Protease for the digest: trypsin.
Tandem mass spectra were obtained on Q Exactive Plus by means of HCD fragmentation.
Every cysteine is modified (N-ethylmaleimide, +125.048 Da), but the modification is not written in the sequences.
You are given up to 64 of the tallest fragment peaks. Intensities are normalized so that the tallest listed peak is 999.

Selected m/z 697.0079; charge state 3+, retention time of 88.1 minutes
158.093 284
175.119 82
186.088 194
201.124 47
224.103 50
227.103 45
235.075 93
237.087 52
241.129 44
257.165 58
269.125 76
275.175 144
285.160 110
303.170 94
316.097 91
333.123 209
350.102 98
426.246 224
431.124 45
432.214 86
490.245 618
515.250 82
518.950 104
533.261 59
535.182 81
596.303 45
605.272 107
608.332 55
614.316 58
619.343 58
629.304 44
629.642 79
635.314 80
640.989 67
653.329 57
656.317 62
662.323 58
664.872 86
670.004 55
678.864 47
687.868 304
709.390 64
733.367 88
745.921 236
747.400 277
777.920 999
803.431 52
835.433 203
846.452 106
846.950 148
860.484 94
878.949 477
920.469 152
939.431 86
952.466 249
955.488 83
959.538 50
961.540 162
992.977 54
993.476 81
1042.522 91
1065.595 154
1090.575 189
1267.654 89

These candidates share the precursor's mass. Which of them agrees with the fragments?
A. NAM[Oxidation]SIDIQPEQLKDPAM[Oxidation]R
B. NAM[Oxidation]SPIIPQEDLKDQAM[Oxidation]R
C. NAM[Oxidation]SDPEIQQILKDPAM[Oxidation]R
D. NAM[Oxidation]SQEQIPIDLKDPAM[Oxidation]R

(C)
In terms of matched b and y ions, the counts are 10 for A, 6 for B, 15 for C and 10 for D.

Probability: 99%
Annotation: [(158.093, "a2"), (175.119, "y1"), (186.088, "b2"), (227.103, "int(PE)"), (235.075, "int(M[Oxidation]S)"), (269.125, "b3-CH4SO"), (316.097, "b3-NH3"), (333.123, "b3"), (350.102, "int(M[Oxidation]SD)"), (426.246, "y4-CH4SO"), (490.245, "y4"), (535.182, "b5"), (596.303, "int(PEIQQ)"), (605.272, "y5"), (608.332, "y10^2"), (635.314, "y16^3"), (664.872, "y11^2"), (709.390, "int(PEIQQI)"), (733.367, "y6"), (745.921, "y13-CH4SO^2"), (777.920, "y13^2"), (803.431, "y14-CH4SO^2"), (835.433, "y14^2"), (846.452, "y7"), (846.950, "y15-CH4SO^2"), (878.949, "y15^2"), (920.469, "y16-CH4SO^2"), (952.466, "y16^2"), (959.538, "y8")]